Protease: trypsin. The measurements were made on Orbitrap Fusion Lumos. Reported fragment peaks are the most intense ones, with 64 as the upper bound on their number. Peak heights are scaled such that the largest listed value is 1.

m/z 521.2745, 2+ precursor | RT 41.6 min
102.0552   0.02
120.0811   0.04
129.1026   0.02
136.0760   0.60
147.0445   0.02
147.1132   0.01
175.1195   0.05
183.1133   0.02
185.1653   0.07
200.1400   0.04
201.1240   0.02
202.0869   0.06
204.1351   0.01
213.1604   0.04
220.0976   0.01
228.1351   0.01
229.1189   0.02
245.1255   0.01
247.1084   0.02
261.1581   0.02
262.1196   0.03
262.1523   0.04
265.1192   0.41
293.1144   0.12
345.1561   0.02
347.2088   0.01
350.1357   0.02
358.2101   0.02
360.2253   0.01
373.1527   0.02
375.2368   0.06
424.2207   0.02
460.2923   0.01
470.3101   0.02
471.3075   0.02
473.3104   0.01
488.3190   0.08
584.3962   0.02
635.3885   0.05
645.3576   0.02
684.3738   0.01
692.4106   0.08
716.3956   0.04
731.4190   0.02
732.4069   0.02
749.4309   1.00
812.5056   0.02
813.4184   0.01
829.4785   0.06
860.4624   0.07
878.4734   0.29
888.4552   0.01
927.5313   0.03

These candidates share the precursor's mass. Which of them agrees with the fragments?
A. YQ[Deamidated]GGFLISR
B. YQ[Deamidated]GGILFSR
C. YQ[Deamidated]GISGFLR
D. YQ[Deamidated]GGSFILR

A fits best.

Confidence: 99%
Explained peaks: imm. F at 120.0811 | imm. Y at 136.0760 | y1 at 175.1195 | internal IS-H2O at 183.1133 | internal IS at 201.1240 | y2-NH3 at 245.1255 | internal FL at 261.1581 | internal GGF at 262.1196 | y2 at 262.1523 | a2 at 265.1192 | b2 at 293.1144 | b3 at 350.1357 | y3-NH3 at 358.2101 | y3 at 375.2368 | y4-H2O at 470.3101 | y4 at 488.3190 | y5 at 635.3885 | y6 at 692.4106 | y7-H2O at 731.4190 | y7-NH3 at 732.4069 | y7 at 749.4309 | y8-H2O at 860.4624 | y8 at 878.4734